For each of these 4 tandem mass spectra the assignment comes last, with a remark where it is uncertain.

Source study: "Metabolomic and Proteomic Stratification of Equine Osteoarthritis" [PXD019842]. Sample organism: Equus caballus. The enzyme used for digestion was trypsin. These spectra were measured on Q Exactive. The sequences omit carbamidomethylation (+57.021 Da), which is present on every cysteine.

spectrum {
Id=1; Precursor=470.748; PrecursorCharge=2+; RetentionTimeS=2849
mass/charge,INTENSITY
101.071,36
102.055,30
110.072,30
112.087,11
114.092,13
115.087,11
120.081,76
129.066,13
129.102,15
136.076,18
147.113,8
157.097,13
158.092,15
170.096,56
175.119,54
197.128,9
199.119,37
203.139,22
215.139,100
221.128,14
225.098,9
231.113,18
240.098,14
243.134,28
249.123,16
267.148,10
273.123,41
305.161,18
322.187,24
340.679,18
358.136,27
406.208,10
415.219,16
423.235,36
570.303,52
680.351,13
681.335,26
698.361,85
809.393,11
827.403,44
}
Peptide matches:
#1 LEQFTFR (high)
Ion assignments: 101.071: immonium Q, 102.055: immonium E, 112.087: immonium R-NH3, 120.081: immonium F, 158.092: y1-NH3, 175.119: y1, 215.139: a2, 221.128: int. FT-CO, 231.113: int. FT-H2O, 243.134: b2, 249.123: int. FT, 305.161: y2-NH3, 322.187: y2, 340.679: y5-H2O++, 406.208: y3-NH3, 423.235: y3, 570.303: y4, 680.351: y5-H2O, 681.335: y5-NH3, 698.361: y5, 809.393: y6-H2O, 827.403: y6

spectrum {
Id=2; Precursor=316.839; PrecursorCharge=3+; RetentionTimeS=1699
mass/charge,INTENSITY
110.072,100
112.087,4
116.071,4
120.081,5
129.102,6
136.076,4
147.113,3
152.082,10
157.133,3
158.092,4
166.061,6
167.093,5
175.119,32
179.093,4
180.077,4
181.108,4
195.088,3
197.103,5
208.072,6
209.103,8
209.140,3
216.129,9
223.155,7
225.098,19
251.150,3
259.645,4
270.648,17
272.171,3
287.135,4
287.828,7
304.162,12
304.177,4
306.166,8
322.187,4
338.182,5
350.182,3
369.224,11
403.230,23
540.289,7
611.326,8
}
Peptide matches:
#1 HSLTHTPR (fairly high)
Ion assignments: 110.072: immonium H, 112.087: immonium R-NH3, 158.092: y1-NH3, 175.119: y1, 197.103: a2, 225.098: b2, 272.171: y2, 306.166: y5++, 338.182: b3, 611.326: y5

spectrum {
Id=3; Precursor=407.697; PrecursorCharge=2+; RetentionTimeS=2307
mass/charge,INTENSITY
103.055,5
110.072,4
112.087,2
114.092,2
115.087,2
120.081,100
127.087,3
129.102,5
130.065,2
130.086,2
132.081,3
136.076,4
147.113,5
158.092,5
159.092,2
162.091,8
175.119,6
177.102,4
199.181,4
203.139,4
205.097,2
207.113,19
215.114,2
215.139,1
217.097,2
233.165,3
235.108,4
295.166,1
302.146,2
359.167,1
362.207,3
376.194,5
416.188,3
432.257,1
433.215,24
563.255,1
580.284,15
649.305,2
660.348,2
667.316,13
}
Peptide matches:
#1 FSFGGSGR (high)
Ion assignments: 112.087: immonium R-NH3, 120.081: immonium F, 158.092: y1-NH3, 175.119: y1, 177.102: int. FG-CO, 205.097: int. FG, 207.113: a2, 215.114: y2-NH3, 217.097: b2-H2O, 235.108: b2, 302.146: y3-NH3, 359.167: y4-NH3, 376.194: y4, 416.188: y5-NH3, 433.215: y5, 563.255: y6-NH3, 580.284: y6, 649.305: y7-H2O, 667.316: y7

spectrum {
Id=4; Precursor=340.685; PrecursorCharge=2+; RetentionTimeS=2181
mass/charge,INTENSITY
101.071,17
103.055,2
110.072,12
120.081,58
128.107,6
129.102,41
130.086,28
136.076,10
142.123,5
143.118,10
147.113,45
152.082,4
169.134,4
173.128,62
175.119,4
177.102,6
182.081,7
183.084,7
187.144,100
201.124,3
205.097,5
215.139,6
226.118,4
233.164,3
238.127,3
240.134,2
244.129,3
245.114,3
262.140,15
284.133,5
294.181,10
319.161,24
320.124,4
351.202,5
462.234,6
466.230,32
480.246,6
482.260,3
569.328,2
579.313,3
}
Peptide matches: no confident match